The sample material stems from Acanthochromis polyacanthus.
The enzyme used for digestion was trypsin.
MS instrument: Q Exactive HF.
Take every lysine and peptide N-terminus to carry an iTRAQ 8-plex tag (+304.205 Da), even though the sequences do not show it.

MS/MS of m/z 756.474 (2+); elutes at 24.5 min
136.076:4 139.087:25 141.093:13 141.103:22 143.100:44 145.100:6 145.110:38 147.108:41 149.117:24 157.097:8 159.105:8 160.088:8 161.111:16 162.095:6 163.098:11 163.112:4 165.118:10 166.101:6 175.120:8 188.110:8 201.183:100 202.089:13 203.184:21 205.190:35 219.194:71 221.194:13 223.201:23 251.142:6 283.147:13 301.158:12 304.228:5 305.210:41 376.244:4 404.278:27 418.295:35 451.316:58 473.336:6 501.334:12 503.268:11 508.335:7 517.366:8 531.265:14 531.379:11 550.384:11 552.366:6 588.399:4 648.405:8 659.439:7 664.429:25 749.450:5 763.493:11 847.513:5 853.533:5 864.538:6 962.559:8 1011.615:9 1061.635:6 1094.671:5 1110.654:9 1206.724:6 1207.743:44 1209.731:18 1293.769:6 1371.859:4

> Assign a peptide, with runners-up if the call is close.
PVFTVNVK
Est. probability: 99%
Close rivals: -

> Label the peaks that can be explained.
305.210 (intact tag), 451.316 (y1), 473.336 (a2), 501.334 (b2), 550.384 (y2), 648.405 (b3), 664.429 (y3), 749.450 (b4), 763.493 (y4), 847.513 (y5-NH3), 864.538 (y5), 962.559 (b6), 1011.615 (y6), 1061.635 (b7)

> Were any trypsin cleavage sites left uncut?
The peptide contains none.

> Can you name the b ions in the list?
b2, b3, b4, b6 and b7.